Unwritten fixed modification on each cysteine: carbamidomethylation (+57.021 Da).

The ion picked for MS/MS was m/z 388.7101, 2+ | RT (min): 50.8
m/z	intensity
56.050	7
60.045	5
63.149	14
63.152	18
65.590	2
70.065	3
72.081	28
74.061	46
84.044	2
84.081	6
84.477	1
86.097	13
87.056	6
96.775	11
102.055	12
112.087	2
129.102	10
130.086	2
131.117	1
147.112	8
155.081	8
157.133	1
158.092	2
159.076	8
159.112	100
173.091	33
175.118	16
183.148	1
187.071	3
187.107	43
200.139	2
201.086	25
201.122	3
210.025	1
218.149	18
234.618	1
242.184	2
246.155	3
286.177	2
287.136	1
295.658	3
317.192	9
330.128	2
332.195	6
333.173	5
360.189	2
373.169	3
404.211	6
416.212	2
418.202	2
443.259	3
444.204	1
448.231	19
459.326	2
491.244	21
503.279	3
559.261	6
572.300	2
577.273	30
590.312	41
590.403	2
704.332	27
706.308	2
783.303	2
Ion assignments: y1 147.112, y2 218.149, y3 333.173, y4 404.211, y5 491.244, y6 590.312, y6^2 295.658, b2 187.107, b3 286.177, b6 559.261, y1-H2O 129.102, y1-NH3 130.086, y2-H2O 200.139, y2-NH3 201.122, y6-H2O 572.300, a1 60.045, a2 159.112, internal SA 159.076, internal AD 187.071, internal VSAD 373.169, immonium V 72.081, immonium K-NH3 84.081
Best match: SVVSADAK - 0.99
Chemical formula: C32H57N9O13 | Monoisotopic mass: 775.4076 Da | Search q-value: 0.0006 | Neutral mass: 775.406 Da | Stretches of unproven order: S1-V2

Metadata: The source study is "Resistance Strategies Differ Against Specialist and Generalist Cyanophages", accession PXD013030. Recorded for this sample: organism: Synechococcus; treatment: cyanophage infection. Proteins were digested with trypsin. These are HCD spectra acquired on Q Exactive.